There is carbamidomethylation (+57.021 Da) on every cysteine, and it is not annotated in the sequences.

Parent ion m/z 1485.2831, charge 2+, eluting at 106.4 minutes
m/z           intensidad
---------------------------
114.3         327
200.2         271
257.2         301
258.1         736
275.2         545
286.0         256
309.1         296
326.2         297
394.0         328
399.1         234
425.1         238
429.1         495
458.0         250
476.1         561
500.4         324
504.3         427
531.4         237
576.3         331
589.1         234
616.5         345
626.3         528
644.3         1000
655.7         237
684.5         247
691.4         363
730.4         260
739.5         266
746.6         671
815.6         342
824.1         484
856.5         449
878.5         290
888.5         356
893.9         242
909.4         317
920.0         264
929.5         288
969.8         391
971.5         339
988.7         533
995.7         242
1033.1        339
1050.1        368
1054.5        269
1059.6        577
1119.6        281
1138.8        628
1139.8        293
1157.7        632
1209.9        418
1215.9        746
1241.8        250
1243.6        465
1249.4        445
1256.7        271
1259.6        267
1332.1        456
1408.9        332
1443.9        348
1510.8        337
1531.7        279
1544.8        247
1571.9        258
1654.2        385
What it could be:
1. STDLGGLLDGISNGVQAIQAANQGITSIQK (0.90)
Calculated mass: 2968.5465 Da
Bond coverage: 9 of 29
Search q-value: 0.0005
Observed mass: 2968.552 Da
Residues whose order the peaks leave open: S1-G6, L8-G10, I11-N13, G14-A20, N22-Q23, G24-I25, T26-I28, Q29-K30
Identified fragments: 257.2 y2-H2O; 275.2 y2; 286.0 b3-H2O; 399.1 b4-H2O; 531.4 b6; 576.3 y5; 626.3 b7-H2O; 644.3 b7; 739.5 b8-H2O; 746.6 y7; 929.5 b10; 988.7 y9; 1059.6 y10; 1243.6 b13; 1510.8 b16-NH3

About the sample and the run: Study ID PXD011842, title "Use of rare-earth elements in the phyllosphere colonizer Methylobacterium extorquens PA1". The sample is from Methylorubrum extorquens PA1. The sample: strain: PA1; material: bacterial cells. enzyme=trypsin. Mass spectrometer Orbitrap Fusion, fragmentation HCD. Expect fragment mass errors of up to 0.5 m/z.